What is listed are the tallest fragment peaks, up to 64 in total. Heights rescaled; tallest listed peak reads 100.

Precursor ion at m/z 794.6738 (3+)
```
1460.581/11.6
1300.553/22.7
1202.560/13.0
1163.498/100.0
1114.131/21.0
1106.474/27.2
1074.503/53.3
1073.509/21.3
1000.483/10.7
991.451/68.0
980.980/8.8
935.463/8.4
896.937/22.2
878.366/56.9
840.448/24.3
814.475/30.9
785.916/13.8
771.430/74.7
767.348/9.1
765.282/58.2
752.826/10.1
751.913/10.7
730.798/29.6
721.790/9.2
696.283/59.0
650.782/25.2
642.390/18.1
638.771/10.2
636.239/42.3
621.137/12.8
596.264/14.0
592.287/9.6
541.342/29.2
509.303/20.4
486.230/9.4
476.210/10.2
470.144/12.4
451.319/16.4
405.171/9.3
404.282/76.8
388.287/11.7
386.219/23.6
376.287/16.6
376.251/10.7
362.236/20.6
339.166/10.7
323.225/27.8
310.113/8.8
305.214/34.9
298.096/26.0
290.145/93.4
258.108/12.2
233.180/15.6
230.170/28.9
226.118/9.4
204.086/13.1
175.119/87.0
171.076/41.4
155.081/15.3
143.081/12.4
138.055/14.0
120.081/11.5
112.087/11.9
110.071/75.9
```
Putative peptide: [TMTpro]-VHTEC[Trioxidation]C[Carbamidomethyl]HGDLLEC[Carbamidomethyl]ADDR
Certainty: 0.90
Chemical formula: C87[13C]7H149N27[15N]2O37S3
Monoisotopic mass: 2381.0007 Da
Precursor error: -0.5 ppm
Bond coverage: 16 of 16
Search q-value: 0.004
From protein: Albumin (ALB, P02768)
Protein positions: 265-281
Taxon: Homo sapiens
Order taken from the database: none
What each peak is:
y10	1163.498
y2	290.145
y1	175.119
b1	404.282
immonium H	110.071
b4	771.430
y8	991.451
b9++	696.283
y6	765.282
y7	878.366
y5	636.239
tag ion	305.214
y12++	730.798
b2	541.342
y9	1106.474
int(C[Carbamidomethyl]H)	298.096
y11++	650.782
b4++	386.219
y11	1300.553
b3	642.390
a1	376.287
int(C[Carbamidomethyl]HGD)	470.144
immonium R-NH3	112.087
y12	1460.581
y4	476.210
b8++	638.771
b10++	752.826
y3	405.171
y12-H2O++	721.790
y5-NH3++	310.113

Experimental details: Organism of origin: Homo sapiens. Digestion enzyme: trypsin. Instrument: Orbitrap Exploris 480, HCD.